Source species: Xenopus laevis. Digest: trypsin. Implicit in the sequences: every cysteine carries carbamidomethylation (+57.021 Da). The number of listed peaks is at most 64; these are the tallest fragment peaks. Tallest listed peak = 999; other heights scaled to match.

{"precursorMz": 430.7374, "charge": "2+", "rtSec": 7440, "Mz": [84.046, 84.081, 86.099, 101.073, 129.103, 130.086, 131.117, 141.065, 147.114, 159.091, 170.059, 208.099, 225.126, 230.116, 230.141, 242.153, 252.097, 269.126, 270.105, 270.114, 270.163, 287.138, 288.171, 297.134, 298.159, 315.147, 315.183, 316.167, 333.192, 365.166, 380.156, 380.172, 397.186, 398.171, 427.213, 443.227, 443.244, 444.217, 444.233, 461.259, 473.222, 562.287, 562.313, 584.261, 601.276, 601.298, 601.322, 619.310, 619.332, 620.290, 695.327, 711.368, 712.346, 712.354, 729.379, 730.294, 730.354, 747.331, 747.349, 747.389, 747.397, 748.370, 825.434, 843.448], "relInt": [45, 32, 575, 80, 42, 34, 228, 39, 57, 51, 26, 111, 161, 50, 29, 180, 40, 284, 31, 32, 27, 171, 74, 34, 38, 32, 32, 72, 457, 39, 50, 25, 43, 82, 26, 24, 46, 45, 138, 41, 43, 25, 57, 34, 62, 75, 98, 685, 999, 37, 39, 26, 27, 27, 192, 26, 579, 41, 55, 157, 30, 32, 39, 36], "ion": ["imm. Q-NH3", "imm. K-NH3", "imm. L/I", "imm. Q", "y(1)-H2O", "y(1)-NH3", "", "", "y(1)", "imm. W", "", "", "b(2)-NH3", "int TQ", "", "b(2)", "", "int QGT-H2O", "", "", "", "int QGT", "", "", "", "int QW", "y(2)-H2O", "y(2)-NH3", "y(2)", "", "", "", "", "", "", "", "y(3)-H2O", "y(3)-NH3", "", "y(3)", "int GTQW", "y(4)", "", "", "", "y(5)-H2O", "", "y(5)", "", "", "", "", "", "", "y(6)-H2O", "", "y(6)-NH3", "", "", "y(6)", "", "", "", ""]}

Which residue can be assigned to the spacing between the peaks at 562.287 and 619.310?
The gap is 57.023, which matches glycine (G), residue mass 57.021.

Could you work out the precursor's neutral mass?
859.460 Da, found by subtracting 1.00728 from the m/z and multiplying the difference by 2.

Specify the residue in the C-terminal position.
That is lysine (K).

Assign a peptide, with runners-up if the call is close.
LQGTQWK
Assignment confidence: 0.99

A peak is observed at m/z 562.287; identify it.
m/z 562.287: y(4), the last 4 residues (TQWK), charge 1+.

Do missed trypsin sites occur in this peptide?
No site was missed.

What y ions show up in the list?
y1, y2, y3, y4, y5 and y6.